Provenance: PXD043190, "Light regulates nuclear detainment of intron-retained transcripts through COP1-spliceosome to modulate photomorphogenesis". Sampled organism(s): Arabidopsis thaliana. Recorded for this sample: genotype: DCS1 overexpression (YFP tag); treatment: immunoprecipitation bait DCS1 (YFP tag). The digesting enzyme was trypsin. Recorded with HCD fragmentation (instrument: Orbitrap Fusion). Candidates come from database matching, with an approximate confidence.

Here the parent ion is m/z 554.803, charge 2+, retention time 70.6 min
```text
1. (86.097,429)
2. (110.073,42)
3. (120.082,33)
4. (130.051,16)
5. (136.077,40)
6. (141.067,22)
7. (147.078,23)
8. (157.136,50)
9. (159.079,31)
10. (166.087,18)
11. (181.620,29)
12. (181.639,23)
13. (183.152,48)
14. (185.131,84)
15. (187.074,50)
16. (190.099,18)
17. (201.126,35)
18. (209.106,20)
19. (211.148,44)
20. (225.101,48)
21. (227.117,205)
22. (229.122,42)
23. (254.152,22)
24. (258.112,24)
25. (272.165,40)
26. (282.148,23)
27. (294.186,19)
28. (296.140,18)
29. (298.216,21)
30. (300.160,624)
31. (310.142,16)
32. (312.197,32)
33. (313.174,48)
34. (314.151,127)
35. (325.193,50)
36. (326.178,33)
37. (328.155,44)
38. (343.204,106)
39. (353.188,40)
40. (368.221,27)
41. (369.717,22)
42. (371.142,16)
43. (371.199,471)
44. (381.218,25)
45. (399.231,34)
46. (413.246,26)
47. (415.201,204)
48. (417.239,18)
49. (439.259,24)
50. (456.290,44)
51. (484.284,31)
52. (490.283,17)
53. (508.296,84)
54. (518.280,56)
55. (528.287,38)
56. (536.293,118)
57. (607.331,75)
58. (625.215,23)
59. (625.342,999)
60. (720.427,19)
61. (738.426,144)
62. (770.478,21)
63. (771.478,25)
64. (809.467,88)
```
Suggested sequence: ADLAIPITSHA - 0.99
PTMs: none | Molecular formula: C49H81N13O16 | Calculated mass: 1107.5924 Da | Explained intensity: 86% | Precursor neutral mass: 1107.591 Da
Interpreted peaks:
y2 227.117
y3 314.151
y4 415.201
y5 528.287
y6 625.342
y6(2+) 313.174
y7 738.426
y7(2+) 369.717
y8 809.467
b2 187.074
b3 300.160
b4 371.199
b5 484.284
y2-H2O 209.106
y3-H2O 296.140
y6-H2O 607.331
b3-H2O 282.148
b4-H2O 353.188
a2 159.079
a3 272.165
a4 343.204
a5 456.290
int(LA-CO) 157.136
int(IP-CO) 183.152
int(LA) 185.131
int(DL-CO) 201.126
int(IP) 211.148
int(SH) 225.101
int(DL) 229.122
int(PIT-H2O) 294.186
int(LAI) 298.216
int(PIT) 312.197
int(PITS) 399.231
int(DLAI) 413.246
int(PITSH) 536.293
imm. L/I 86.097
imm. H 110.073